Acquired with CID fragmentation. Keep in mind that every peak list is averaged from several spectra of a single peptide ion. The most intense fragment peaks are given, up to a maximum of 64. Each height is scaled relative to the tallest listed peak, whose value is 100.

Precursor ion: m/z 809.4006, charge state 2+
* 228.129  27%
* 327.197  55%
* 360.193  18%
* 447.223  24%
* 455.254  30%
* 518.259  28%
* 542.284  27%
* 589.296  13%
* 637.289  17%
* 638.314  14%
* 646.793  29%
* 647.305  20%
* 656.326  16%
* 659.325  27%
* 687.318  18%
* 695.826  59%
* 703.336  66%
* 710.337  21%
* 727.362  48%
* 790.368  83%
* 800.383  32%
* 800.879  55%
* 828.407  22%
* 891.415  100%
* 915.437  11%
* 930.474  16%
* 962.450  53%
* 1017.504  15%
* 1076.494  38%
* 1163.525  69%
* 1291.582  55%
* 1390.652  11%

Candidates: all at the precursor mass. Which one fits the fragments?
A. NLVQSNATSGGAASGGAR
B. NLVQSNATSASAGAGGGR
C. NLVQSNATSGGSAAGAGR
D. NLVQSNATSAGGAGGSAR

Candidate A.

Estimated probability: 0.99
Ion assignments:
| m/z | ion |
|---|---|
| 891.42 | y_11 |
| 790.37 | y_10 |
| 1163.53 | y_14 |
| 703.34 | y_9 |
| 695.83 | y_16^2 |
| 800.88 | parent-17^2 |
| 327.20 | b_3 |
| 1291.58 | y_15 |
| 962.45 | y_12 |
| 727.36 | b_7 |
| 1076.49 | y_13 |
| 800.38 | parent-18^2 |
| 455.25 | b_4 |
| 518.26 | y_6 |
| 228.13 | b_2 |
| 542.28 | b_5 |
| 447.22 | y_5 |
| 828.41 | b_8 |
| 710.34 | b_7-17 |
| 687.32 | y_16-17^2 |
| 360.19 | y_4 |
| 637.29 | y_15-18^2 |
| 656.33 | b_6 |
| 638.31 | b_6-18 |
| 589.30 | y_7 |
| 1390.65 | y_16 |
| 915.44 | b_9 |